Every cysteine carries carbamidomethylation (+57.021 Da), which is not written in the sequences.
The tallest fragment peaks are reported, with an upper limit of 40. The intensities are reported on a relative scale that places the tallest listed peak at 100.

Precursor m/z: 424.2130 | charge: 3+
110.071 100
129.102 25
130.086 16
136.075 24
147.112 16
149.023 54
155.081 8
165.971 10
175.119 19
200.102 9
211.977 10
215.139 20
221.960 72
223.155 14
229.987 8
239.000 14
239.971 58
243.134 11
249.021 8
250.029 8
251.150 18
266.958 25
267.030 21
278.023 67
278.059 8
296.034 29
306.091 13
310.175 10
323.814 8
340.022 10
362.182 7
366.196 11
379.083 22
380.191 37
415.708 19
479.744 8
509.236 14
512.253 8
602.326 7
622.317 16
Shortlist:
1) HLEELHAMYK	0.99
Modifications: none; Chemical formula: C57H87N15O16S; Mass error: -0.3 ppm; Share of listed intensity explained: 38%; Bond coverage: 8 of 9; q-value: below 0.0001; Residues whose order the peaks leave open: H1-L2
Peak identities: 110.07 is imm(H) | 129.10 is y1-H2O | 130.09 is y1-NH3 | 136.08 is imm(Y) | 147.11 is y1 | 223.16 is a2 | 251.15 is b2 | 310.18 is y2 | 362.18 is b3-H2O | 380.19 is b3 | 415.71 is b7 2+ | 509.24 is b4 | 512.25 is y4 | 622.32 is b5

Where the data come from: The peptides come from proteins digested with trypsin. How were the spectra acquired? On Q Exactive, using HCD.